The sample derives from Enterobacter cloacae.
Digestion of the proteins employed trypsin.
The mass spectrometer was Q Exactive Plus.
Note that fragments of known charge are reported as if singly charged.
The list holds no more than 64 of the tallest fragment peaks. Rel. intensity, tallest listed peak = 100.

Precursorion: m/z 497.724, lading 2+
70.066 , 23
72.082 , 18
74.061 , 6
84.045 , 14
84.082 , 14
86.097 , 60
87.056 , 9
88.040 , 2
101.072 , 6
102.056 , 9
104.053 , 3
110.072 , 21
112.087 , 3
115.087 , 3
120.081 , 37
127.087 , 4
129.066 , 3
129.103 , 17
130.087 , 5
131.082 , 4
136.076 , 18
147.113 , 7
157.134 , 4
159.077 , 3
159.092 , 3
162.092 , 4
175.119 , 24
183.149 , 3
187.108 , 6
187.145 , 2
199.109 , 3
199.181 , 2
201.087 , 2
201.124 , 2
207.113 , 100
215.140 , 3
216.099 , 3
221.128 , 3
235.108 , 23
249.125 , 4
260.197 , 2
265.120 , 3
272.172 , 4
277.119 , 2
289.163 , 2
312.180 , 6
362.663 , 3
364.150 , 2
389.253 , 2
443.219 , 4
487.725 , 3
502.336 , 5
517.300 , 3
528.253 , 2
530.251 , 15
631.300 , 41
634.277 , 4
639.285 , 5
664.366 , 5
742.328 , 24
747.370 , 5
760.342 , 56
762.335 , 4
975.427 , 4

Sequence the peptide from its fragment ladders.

The uncharged mass of the precursor at m/z 497.724 (2+) is 993.433 Da.

y series from the C-terminal end, starting value H2O + H+ (19.018):
y1 175.119: +156.101 = R
y2 312.180: +137.061 = H
y3 443.219: +131.039 = M
y4 530.251: +87.032 = S
y5 631.300: +101.049 = T
y6 760.342: +129.042 = E
Subtract the last y ion from the whole peptide (MH+): 234.10 = a gap (could be A + Y, or F + S, or H + P, in either order)

The b ladder begins at 1.007 (a proton) and is read from the N-terminus:
b2 235.108: +234.101 = a gap (could be A + Y, or F + S, or H + P, in either order)
b3 364.150: +129.042 = E

Putting the steps together: [gap 234.101]ETSMHR. This is not a full sequence.

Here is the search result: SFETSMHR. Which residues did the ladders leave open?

234.101: SF, 234.100 by calculation
Whole peptide: calculated 993.434 Da, measured 993.433.

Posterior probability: 0.99
Peak annotations: {"immonium T": 74.061, "immonium E-H2O": 84.045, "immonium E": 102.056, "immonium M": 104.053, "immonium H": 110.072, "immonium R-NH3": 112.087, "immonium F": 120.081, "y1": 175.119, "a2": 207.113, "b2": 235.108, "FE-CO internal": 249.125, "FE internal": 277.119, "y2": 312.180, "b3": 364.150, "y3": 443.219, "y4": 530.251, "y5": 631.300, "y6-H2O": 742.328, "y6": 760.342}